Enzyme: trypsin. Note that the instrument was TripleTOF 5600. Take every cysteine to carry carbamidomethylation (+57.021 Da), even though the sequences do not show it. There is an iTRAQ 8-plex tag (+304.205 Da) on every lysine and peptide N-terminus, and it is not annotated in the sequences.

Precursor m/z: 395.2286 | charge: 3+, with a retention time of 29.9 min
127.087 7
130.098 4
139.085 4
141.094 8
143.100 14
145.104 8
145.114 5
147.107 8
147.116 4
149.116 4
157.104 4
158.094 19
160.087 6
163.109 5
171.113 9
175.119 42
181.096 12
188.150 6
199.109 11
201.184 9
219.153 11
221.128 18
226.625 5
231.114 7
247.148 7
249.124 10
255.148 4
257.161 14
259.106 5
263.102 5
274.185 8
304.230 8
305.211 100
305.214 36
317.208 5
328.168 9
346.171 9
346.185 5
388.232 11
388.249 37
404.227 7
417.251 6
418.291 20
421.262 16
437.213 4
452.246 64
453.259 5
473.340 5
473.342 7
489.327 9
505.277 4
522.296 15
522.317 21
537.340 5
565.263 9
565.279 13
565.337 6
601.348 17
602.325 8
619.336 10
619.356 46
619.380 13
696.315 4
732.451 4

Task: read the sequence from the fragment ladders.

The precursor at m/z 395.2286 with charge 3+ has a neutral mass of 1182.664 Da.

y series, C-terminal end first, starting from the mass of water plus a proton (19.018):
y1 175.119: +156.101 = R
y2 274.185: +99.066 = V
y3 421.262: +147.077 = F
y4 522.296: +101.034 = T
y5 619.356: +97.060 = P
y6 732.451: +113.095 = L/I
Subtracting the last y ion from MH+: 451.22 = M(+15.99) with the terminal +304.21

b series read N-terminus first; origin at a proton (1.007):
b1 452.246: +451.239 = M(+15.99) with the terminal +304.21
b2 565.337: +113.091 = L/I

Peptide: M[Oxidation]LPTFVR | calculated mass: 1182.674 Da. These steps cannot tell L from I.

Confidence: 0.99
Labelled peaks: 158.09 -> y(1)-17 | 175.12 -> y(1) | 257.16 -> y(2)-17 | 274.19 -> y(2) | 305.21 -> tag ion | 404.23 -> y(3)-17 | 421.26 -> y(3) | 452.25 -> b(1) | 505.28 -> y(4)-17 | 522.30 -> y(4) | 537.34 -> a(2) | 565.34 -> b(2) | 601.35 -> y(5)-18 | 602.33 -> y(5)-17 | 619.36 -> y(5) | 732.45 -> y(6)